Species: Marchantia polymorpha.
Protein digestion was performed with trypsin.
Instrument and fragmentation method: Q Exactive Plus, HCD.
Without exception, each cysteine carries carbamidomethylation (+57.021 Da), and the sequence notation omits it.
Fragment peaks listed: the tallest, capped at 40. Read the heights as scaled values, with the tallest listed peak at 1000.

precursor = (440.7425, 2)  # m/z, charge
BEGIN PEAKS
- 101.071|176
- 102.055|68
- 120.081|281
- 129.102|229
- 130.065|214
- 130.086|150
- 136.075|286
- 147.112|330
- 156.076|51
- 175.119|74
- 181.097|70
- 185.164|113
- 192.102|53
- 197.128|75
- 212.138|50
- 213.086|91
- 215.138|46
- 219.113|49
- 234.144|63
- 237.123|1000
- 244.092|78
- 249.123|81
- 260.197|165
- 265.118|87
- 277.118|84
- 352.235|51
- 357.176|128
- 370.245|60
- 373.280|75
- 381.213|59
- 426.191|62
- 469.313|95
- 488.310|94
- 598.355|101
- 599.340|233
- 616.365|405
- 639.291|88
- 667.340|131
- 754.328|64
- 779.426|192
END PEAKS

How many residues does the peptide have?
The peptide has 7 residues.

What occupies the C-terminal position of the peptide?
Lysine, i.e. K.

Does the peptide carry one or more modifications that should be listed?
The answer is no.

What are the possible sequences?
TYQDLLK [secure]

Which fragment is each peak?
147.11 (y1), 260.20 (y2), 373.28 (y3), 488.31 (y4), 616.37 (y5), 779.43 (y6), 265.12 (b2), 129.10 (y1-H2O), 130.09 (y1-NH3), 598.36 (y5-H2O), 599.34 (y5-NH3), 381.21 (y6-H2O++), 237.12 (a2), 244.09 (internal QD), 357.18 (internal QDL), 101.07 (Q immonium), 136.08 (Y immonium)

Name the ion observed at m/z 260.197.
m/z 260.197 = y2; the last 2 residues (LK), charge 1+.

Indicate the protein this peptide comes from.
Probable glutamyl endopeptidase, chloroplastic (Mp_5g14730, A0AAF6BIF1), residues 313 to 319 (shared; other genes: 1).